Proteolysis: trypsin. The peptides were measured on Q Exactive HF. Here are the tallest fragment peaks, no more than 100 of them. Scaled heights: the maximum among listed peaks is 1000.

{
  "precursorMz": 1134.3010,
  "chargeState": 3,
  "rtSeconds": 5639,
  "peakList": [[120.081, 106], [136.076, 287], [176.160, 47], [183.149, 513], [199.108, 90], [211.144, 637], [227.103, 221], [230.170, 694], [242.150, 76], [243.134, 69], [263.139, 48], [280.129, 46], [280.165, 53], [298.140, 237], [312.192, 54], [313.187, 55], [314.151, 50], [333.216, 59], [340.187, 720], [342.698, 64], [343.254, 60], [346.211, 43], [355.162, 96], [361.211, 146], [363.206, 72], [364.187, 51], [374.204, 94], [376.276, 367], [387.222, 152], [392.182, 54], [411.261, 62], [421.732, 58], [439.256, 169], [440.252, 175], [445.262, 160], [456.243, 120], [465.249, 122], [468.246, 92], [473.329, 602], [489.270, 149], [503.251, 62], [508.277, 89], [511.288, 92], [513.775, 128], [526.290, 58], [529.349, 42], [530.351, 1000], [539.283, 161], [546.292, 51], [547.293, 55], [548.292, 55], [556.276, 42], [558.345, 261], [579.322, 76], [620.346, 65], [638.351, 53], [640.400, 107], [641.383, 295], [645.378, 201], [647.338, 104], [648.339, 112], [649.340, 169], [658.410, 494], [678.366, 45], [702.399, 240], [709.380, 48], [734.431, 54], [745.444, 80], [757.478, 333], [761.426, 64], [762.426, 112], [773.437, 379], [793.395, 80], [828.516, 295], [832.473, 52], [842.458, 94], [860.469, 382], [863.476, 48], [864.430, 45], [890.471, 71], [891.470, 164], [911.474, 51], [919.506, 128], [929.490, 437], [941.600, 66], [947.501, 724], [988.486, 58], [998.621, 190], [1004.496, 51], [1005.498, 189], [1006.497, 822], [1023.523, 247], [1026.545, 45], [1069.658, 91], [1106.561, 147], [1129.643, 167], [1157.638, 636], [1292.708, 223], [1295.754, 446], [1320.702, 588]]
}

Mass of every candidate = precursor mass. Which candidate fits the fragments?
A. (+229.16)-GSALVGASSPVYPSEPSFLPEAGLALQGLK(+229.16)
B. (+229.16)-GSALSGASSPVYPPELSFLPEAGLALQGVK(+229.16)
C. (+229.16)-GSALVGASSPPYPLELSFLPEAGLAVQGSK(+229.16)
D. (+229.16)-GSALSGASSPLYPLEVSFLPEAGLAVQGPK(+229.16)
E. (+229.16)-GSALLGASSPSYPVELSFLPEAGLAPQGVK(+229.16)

D, peptide (+229.16)-GSALSGASSPLYPLEVSFLPEAGLAVQGPK(+229.16). Matched b and y fragment ions: 3 for A, 9 for B, 4 for C, 19 for D and 11 for E.

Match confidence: 99%
Fragment assignments:
* 120.08 = imm F
* 136.08 = imm Y
* 183.15 = internal PL-CO
* 199.11 = internal PE-CO
* 211.14 = internal PL
* 227.10 = internal PE
* 230.17 = whole tag
* 242.15 = internal AGL
* 243.13 = internal LE
* 280.13 = internal PEA-H2O
* 298.14 = internal PEA
* 313.19 = internal AGLA
* 340.19 = internal PLE
* 355.16 = internal PEAG
* 376.28 = y1
* 439.26 = internal PLEV
* 445.26 = b3
* 468.25 = internal PEAGL
* 473.33 = y2
* 503.25 = internal YPLE
* 526.29 = internal PLEVS
* 530.35 = y3
* 539.28 = internal PEAGLA
* 558.35 = b4
* 640.40 = y4-H2O
* 641.38 = y4-NH3
* 645.38 = b5
* 658.41 = y4
* 702.40 = b6
* 745.44 = a7
* 757.48 = y5
* 773.44 = b7
* 828.52 = y6
* 832.47 = a8
* 842.46 = b8-H2O
* 860.47 = b8
* 919.51 = a9
* 929.49 = b9-H2O
* 941.60 = y7
* 947.50 = b9
* 998.62 = y8
* 1026.55 = b10-H2O
* 1069.66 = y9
* 1129.64 = a11
* 1157.64 = b11
* 1292.71 = a12
* 1295.75 = y11
* 1320.70 = b12